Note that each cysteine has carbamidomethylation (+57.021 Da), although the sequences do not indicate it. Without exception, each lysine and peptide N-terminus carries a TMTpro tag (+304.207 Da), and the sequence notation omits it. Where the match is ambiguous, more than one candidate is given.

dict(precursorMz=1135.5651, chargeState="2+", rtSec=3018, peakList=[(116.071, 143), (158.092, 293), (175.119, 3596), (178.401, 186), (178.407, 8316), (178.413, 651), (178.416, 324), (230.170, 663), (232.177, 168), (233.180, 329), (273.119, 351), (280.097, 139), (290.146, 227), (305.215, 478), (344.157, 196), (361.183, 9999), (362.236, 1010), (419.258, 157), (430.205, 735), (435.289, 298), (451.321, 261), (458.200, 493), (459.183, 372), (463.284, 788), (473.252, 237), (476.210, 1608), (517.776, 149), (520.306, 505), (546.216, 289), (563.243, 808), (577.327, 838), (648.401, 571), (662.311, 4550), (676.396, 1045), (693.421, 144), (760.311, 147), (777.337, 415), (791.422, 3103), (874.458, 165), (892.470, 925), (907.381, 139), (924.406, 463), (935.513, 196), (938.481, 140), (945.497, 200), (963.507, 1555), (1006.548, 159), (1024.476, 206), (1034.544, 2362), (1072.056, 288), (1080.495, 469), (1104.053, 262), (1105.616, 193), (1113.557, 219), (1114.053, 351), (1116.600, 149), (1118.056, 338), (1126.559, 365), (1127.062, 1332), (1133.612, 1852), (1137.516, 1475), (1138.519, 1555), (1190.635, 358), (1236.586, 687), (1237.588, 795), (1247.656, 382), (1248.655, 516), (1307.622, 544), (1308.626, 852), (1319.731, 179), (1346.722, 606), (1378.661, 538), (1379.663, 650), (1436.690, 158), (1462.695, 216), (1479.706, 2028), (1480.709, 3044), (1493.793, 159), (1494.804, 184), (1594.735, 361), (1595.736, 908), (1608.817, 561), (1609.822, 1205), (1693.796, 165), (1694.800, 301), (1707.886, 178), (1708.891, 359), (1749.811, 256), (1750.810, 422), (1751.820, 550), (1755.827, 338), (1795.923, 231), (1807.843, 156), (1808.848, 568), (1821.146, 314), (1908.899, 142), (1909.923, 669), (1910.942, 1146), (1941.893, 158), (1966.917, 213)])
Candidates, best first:
- GTGGVDTAAVGGVFDVSN(deam)ADR [near certain, 99%]
Formula: C89[13C]7H153N25[15N]2O36
Theoretical neutral mass: 2269.1147 Da
Bonds covered: 20 of 20
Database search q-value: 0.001
Residues whose order the peaks leave open: none
Annotated peaks: y3 = 361.183, y6 = 662.311, y1 = 175.119, b6 = 791.422, y15 iso1 = 1480.709, b9 = 1034.544, y15 = 1479.706, b10 = 1133.612, y4 = 476.210, b8 = 963.507, y11 iso1 = 1138.519, y11 = 1137.516, precursor-NH3^2 = 1127.062, b5 = 676.396, b1 = 362.236, b7 = 892.470, y13 iso1 = 1308.626, b4 = 577.327, y5 = 563.243, y12 iso1 = 1237.588, b2 = 463.284, y12 = 1236.586, y14 iso1 = 1379.663, b13 = 1346.722, a5 = 648.401, b15 = 1608.817, y18 iso1 = 1751.820, y13 = 1307.622, y14 = 1378.661, b12 iso1 = 1248.655, b3 = 520.306, y4-H2O = 458.200, whole tag = 305.215, y10 = 1080.495, y8 = 924.406, y18 = 1750.810, y7 = 777.337, b12 = 1247.656, y4-NH3 = 459.183, precursor-H2O^2 = 1126.559, y16 = 1594.735, b16 iso1 = 1708.891, b11 = 1190.635, y2-NH3 = 273.119, y17 iso1 = 1694.800, a2 = 435.289, y1-NH3 = 158.092, y5-NH3 = 546.216, y2 = 290.146, b8-H2O = 945.497, a8 = 935.513, y3-NH3 = 344.157, a10 = 1105.616, b14 iso1 = 1494.804, b16 = 1707.886, b7-H2O = 874.458, y17 = 1693.796, a9 = 1006.548, b14 = 1493.793, y19 = 1807.843, y7-NH3 = 760.311, y20 = 1908.899, y8-NH3 = 907.381

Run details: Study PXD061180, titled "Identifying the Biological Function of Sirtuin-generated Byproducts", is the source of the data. The sample is from Homo sapiens. Conditions of this sample: strain: HCT116; material: cell lysate; extract: soluble fraction after 48-58 °C heat gradient; multiplexed treatments: water control, O-acetyl-ADP-ribose, ADP-ribose, nicotinamide, NAD, AMP (1 mM each). The protease here was trypsin. The peptide ions were fragmented by HCD; the mass spectrometer was Orbitrap Fusion Lumos.